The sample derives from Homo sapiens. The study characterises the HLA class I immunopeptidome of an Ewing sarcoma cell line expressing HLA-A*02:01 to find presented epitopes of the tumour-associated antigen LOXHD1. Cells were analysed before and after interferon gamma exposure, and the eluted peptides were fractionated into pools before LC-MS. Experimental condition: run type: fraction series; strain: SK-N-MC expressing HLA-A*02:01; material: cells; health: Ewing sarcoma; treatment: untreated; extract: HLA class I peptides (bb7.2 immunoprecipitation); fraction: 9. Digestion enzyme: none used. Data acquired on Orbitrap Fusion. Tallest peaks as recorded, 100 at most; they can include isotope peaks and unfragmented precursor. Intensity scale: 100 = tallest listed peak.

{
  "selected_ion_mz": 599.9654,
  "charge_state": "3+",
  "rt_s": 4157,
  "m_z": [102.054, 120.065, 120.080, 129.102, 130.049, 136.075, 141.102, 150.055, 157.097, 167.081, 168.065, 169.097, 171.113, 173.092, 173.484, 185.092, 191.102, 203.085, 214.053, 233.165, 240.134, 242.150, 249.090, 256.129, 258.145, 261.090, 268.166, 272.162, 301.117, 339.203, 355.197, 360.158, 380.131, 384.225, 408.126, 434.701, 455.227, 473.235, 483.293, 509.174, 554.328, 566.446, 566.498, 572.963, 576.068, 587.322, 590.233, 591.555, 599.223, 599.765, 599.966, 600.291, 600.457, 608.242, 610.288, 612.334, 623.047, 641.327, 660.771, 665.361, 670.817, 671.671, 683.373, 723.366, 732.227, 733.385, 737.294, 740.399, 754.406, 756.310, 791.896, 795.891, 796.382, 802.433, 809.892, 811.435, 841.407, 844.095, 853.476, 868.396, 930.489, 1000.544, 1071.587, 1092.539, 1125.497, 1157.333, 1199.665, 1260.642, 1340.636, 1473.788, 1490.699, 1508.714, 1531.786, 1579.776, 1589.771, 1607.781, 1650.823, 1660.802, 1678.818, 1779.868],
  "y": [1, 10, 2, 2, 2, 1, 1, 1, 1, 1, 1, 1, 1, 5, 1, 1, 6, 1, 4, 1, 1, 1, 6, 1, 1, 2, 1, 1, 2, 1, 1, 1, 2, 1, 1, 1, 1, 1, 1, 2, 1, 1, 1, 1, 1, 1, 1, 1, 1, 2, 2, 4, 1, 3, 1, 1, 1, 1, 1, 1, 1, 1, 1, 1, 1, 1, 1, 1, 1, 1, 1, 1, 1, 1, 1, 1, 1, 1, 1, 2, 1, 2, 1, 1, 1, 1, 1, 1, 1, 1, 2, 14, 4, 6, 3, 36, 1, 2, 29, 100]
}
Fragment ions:
y1	120.065
y2	191.102
y8	802.433
y9	930.489
b2	249.090
b3	380.131
b4	509.174
b5	608.242
b7	868.396
b9	1125.497
b11^2	670.817
b13	1508.714
b14	1607.781
b15	1678.818
y1-H2O	102.054
y2-H2O	173.092
y3-H2O	272.162
y14-H2O	1531.786
b2-CH4SO	185.092
b5-H2O	590.233
b6-H2O	737.294
b13-H2O	1490.699
b14-H2O	1589.771
b15-H2O	1660.802
a14	1579.776
a15	1650.823
p^3	599.966
internal PA-CO	141.102
internal PA	169.097
internal AV	171.113
internal EK-H2O	240.134
internal LQ	242.150
internal SPA	256.129
internal EK	258.145
internal ME	261.090
internal PAV	268.166
internal PAVA	339.203
internal SPAV	355.197
internal MEV	360.158
internal KSPA	384.225
internal M(ox)ME	408.126
internal QEKS	473.235
Imm-F	120.080
Possible sequences:
1. TM(ox)MEVFLQEKSPAVAT - 0.95
Modifications: oxidation on M2; Error: +3.1 ppm; Explained intensity: 51%; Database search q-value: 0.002; Taxon: Homo sapiens; Precursor neutral mass: 1796.874 Da